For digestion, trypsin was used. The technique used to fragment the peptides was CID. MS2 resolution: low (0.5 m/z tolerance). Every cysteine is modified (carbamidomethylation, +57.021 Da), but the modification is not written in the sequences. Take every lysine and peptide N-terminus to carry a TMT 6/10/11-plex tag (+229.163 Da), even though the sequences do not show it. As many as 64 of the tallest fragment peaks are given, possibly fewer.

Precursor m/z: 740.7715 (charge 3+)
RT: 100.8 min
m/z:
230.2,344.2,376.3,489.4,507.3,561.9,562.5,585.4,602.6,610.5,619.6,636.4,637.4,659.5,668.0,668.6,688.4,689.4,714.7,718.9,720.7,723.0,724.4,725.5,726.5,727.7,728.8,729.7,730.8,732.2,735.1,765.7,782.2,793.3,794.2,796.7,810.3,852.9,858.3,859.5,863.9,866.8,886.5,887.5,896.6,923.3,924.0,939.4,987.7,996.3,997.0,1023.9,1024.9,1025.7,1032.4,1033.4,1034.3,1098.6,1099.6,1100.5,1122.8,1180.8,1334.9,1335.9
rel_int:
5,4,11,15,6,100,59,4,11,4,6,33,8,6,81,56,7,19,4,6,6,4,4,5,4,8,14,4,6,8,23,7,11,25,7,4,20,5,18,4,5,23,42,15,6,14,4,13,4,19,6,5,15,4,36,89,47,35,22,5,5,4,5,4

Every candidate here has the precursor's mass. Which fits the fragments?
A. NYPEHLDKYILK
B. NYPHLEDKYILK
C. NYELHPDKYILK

Selected: C, NYELHPDKYILK. The matched b and y ions number 15 for A, 15 for B and 20 for C.

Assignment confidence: very high
Labelled peaks: y1 376.3, y2 489.4, y3 602.6, y4 765.7, y5 1122.8, y5^2 561.9, y6^2 619.6, y7 1334.9, y7^2 668.0, y9^2 793.3, y11^2 939.4, b1 344.2, b2 507.3, b3 636.4, b5 886.5, b7 1098.6, b8^2 728.8, b9^2 810.3, b10^2 866.8, b11^2 923.3, prec-18^3 735.1, b3 iso1 637.4, b5 iso1 887.5, b7 iso1 1099.6, y7 iso1 1335.9